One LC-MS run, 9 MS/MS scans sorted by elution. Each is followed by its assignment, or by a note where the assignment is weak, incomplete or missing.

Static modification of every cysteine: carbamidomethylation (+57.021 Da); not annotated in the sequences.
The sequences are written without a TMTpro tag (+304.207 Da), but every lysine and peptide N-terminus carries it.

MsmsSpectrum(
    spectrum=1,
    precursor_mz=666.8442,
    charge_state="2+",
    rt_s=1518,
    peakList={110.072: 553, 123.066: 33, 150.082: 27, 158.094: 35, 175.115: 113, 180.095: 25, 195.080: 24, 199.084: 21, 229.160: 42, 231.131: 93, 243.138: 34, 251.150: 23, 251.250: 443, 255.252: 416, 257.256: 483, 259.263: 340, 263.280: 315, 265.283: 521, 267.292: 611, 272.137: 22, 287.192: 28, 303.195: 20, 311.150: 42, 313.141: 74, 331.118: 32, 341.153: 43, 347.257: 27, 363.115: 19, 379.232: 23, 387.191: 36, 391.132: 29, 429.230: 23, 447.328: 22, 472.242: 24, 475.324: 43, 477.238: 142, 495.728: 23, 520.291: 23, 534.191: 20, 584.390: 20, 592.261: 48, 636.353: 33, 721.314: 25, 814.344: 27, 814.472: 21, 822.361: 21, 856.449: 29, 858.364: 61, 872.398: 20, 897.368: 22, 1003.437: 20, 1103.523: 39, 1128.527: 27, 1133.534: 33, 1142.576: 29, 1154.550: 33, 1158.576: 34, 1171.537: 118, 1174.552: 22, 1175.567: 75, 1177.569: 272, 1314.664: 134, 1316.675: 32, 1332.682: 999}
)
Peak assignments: 477.238: y4, 592.261: y5 +D, 721.314: y6 +E, 858.364: y7 +H, 475.324: b2 +GI, 856.449: b5 +HED, 472.242: b6++ +S, 1158.576: b8 +TN, 158.094: y1-NH3, 272.137: y2-NH3, 447.328: a2, 584.390: a3, 1332.682: prec, 110.072: imm H
Hits:
  GIHEDSTNR 85%
Precursor mass error: -1.2 ppm
Residues whose order the peaks leave open: G1-I2, T7-N8

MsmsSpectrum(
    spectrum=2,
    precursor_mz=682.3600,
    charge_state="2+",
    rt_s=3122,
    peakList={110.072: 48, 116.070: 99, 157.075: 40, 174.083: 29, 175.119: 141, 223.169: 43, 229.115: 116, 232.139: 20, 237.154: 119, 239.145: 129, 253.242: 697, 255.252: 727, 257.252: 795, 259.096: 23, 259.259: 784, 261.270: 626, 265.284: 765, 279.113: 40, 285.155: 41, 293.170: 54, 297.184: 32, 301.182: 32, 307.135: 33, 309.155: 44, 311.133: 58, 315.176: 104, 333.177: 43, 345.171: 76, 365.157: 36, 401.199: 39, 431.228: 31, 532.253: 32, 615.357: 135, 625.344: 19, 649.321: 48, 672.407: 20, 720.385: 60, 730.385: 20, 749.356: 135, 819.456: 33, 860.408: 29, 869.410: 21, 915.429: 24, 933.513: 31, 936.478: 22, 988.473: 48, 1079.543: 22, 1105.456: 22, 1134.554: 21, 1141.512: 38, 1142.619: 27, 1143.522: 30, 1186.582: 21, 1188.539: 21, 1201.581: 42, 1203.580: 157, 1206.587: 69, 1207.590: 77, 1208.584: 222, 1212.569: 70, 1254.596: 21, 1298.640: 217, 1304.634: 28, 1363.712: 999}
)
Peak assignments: 175.119: y1 +R, 615.357: y5, 730.385: y6 +D, 988.473: y8 +EE, 749.356: b4, 1363.712: prec
Hits:
  AEEDLAQQR 70%

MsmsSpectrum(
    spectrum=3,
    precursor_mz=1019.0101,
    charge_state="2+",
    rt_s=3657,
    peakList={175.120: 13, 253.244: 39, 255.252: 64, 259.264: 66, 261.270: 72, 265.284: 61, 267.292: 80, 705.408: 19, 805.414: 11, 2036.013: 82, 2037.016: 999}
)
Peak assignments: 175.120: y1 +R, 805.414: y9, 705.408: b4, 2037.016: prec
Hits:
  ALSEPGNGSDAGAASTTAR 60%

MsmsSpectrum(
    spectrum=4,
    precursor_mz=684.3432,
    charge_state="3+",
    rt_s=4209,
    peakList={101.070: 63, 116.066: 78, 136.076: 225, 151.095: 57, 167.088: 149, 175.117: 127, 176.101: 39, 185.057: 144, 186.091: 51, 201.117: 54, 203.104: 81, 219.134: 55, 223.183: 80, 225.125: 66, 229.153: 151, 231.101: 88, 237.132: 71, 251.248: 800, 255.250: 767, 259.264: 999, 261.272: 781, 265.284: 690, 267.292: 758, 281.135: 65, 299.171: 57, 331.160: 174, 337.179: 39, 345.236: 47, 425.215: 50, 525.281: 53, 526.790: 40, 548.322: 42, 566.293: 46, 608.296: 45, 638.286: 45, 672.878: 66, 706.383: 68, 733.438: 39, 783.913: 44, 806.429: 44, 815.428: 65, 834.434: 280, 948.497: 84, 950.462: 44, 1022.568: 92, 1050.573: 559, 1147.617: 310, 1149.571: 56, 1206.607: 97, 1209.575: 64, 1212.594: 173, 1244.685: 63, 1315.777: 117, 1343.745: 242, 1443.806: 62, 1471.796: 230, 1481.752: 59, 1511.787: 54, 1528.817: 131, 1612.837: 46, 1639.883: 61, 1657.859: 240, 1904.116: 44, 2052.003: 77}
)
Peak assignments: 1050.573: b6, 1147.617: b7 +P, 1343.745: b9 +PV, 1471.796: b10 +Q, 1528.817: b11 +G, 1657.859: b12 +E, 1511.787: b11-NH3, 1022.568: a6, 1443.806: a10, 101.070: imm Q, 136.076: imm Y
Hits:
  RPQYSNPPVQGEVM[Oxidation]E 99%
Precursor mass error: -1.8 ppm
Residues whose order the peaks leave open: R1-N6, P8-V9, V13-E15

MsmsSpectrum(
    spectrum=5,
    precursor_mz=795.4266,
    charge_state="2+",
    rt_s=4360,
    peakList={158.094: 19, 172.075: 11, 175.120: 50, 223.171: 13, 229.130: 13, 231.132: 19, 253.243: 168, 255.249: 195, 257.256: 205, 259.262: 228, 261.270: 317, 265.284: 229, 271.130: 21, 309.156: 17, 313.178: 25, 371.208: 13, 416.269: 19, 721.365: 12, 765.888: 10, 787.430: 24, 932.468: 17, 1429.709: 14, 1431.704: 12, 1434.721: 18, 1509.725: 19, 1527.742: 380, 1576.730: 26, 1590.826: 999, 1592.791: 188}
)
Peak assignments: 175.120: y1 +R, 416.269: y3 +IQ, 787.430: y6 +ELE, 932.468: b6, 158.094: y1-NH3
Hits:
  GPSQEELEIQR 80%

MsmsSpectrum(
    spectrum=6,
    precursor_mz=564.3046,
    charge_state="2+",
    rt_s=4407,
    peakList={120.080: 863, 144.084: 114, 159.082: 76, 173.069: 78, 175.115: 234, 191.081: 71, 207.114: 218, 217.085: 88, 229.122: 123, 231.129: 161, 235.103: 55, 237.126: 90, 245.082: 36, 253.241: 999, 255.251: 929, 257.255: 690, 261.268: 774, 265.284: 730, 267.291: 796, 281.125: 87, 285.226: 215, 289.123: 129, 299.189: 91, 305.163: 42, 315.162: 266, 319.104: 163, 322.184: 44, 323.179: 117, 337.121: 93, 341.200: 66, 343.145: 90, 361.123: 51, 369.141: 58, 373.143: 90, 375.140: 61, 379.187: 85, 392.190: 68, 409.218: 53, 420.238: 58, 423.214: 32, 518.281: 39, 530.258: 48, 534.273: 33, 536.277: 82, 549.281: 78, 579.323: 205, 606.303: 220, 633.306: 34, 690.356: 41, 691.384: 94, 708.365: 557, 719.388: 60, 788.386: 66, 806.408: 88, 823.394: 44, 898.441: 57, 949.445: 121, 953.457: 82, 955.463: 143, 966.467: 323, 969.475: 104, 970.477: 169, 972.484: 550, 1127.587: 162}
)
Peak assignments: 322.184: y2 +FR, 409.218: y3 +S, 579.323: y5 +GI, 708.365: y6 +E, 420.238: b1 +D, 549.281: b2 +E, 606.303: b3 +G, 719.388: b4 +I, 305.163: y2-NH3, 392.190: y3-NH3, 690.356: y6-H2O, 120.080: imm F
Hits:
  DEGISFR 55%

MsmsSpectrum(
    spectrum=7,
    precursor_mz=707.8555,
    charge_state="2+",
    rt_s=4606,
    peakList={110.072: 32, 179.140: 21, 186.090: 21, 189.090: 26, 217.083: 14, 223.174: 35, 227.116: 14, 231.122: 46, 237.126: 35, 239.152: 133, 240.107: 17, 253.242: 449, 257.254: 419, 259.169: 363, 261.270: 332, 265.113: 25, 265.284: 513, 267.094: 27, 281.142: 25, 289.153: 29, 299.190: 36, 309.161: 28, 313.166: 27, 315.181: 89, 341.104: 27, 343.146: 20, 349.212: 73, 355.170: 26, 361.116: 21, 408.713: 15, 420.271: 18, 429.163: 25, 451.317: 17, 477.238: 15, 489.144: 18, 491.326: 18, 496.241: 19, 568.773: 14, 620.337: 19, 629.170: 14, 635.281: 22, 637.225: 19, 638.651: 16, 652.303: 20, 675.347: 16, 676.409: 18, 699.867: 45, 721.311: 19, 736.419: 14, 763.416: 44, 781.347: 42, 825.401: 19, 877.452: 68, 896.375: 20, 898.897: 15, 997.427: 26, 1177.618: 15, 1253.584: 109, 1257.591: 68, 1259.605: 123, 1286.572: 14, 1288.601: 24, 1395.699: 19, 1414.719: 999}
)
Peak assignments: 652.303: y5, 781.347: y6 +E, 896.375: y7 +D, 997.427: y8 +T, 763.416: b4, 877.452: b5 +N, 635.281: y5-NH3, 1414.719: prec
Hits:
  LTDENFESR 80%

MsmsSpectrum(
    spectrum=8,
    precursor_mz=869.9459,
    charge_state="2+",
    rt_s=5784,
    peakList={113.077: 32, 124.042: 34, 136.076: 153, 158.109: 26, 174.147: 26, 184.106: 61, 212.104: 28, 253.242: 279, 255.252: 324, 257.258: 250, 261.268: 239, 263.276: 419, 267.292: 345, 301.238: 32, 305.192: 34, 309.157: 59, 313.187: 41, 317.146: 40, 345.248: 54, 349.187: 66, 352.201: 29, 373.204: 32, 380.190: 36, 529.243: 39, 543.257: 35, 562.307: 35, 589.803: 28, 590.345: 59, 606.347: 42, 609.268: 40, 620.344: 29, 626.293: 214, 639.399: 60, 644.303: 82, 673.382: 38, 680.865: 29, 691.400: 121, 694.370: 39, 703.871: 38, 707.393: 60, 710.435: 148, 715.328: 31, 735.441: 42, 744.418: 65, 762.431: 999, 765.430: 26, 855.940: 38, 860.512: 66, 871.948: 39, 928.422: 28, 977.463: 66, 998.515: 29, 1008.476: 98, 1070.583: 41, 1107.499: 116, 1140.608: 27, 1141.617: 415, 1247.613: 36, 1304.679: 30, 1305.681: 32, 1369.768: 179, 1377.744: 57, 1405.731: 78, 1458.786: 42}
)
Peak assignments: 977.463: y9, 590.345: b3 +VGE, 691.400: b4 +T, 762.431: b5 +A, 1070.583: b8 +PPN, 1141.617: b9 +A, 1304.679: b10 +Y, 1405.731: b11 +T, 673.382: b4-H2O, 744.418: b5-H2O, 309.157: int. PPN, 380.190: int. APPN, 543.257: int. PPNAY, 644.303: int. PPNAYT, 136.076: imm Y, 1305.681: b10 iso1
Hits:
  VGETAPPNAYTVTD 99%
Precursor mass error: +1.5 ppm
Residues whose order the peaks leave open: V1-E3, P6-N8, V12-D14

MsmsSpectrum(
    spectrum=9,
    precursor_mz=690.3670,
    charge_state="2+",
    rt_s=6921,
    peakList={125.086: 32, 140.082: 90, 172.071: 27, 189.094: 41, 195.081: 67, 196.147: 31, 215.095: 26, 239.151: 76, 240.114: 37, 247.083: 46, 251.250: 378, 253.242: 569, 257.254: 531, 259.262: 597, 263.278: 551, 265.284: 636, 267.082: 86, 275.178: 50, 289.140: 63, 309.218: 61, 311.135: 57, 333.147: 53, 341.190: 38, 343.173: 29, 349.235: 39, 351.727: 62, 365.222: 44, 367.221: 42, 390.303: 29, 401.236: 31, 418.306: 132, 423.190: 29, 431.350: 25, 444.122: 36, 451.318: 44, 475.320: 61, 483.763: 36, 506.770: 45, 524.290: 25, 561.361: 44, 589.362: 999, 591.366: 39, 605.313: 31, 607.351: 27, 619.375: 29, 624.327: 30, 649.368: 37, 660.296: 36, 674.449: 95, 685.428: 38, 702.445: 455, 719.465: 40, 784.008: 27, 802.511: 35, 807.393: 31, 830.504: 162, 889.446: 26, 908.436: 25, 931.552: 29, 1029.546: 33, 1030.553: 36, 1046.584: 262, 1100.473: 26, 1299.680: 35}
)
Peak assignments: 475.320: b2 +IG, 589.362: b3 +N, 702.445: b4 +L, 830.504: b5 +Q, 931.552: b6 +T, 1046.584: b7 +D, 1029.546: b7-NH3, 390.303: a1, 561.361: a3, 674.449: a4, 802.511: a5, 1030.553: b7-NH3 iso1
Hits:
  IGNLQTDLSD 99%
Precursor mass error: -5.1 ppm
Residues whose order the peaks leave open: I1-G2, L8-D10

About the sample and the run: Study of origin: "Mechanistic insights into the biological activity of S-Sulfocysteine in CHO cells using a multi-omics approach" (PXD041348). Sample from Cricetulus griseus. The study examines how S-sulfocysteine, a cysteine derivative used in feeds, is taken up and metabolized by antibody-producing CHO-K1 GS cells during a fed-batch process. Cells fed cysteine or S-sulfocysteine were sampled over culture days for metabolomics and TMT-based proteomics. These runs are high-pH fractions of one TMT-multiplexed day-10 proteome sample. Recorded for this sample: run type: fraction series; strain: CHO-K1 GS; material: cells; extract: tryptic peptides, high pH reversed-phase fraction; fraction: fraction 1. Peptides were generated by digestion with trypsin. Spectra from timsTOF Pro.